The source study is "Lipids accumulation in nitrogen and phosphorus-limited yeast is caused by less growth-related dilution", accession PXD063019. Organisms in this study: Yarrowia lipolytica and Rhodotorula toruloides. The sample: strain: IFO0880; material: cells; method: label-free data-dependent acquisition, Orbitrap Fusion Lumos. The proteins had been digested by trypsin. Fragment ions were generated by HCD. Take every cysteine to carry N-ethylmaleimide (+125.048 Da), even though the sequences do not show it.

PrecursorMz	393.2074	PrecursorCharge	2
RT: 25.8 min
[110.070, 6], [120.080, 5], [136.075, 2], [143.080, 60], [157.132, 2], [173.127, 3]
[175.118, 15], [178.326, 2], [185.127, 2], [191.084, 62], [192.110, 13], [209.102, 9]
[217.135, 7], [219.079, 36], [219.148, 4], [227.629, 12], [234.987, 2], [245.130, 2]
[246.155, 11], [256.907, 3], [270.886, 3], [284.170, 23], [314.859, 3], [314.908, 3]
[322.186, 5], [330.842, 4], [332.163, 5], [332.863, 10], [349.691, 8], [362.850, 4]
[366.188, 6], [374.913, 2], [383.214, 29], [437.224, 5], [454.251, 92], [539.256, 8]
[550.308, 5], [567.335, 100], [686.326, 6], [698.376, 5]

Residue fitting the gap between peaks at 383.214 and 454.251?
The difference is 71.037, which corresponds to alanine (A), residue mass 71.037.

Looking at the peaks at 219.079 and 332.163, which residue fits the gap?
They sit 113.084 apart, and that matches leucine or isoleucine (L/I) (residue mass 113.084).

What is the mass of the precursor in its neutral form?
784.400 Da [(m/z − 1.00728) × 2].

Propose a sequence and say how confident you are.
* SMIAHAR	0.99

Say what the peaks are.
y5+ (567.335); y4+ (454.251); a2+ (191.084); b2+ (219.079); y3+ (383.214); y5++ (284.170); y1+ (175.118); y4++ (227.629); y2+ (246.155); AH internal (209.102); y6++ (349.691); MI-CO internal (217.135); H immonium (110.070); y3-NH3+ (366.188); y6+ (698.376); y4-NH3+ (437.224); b3+ (332.163); y5-NH3+ (550.308); IAH internal (322.186); IA-CO internal (157.132); MI internal (245.130); IA internal (185.127)

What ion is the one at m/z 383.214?
m/z: 383.214 | Ion: y3+ | Description: the last 3 residues (HAR), charge 1+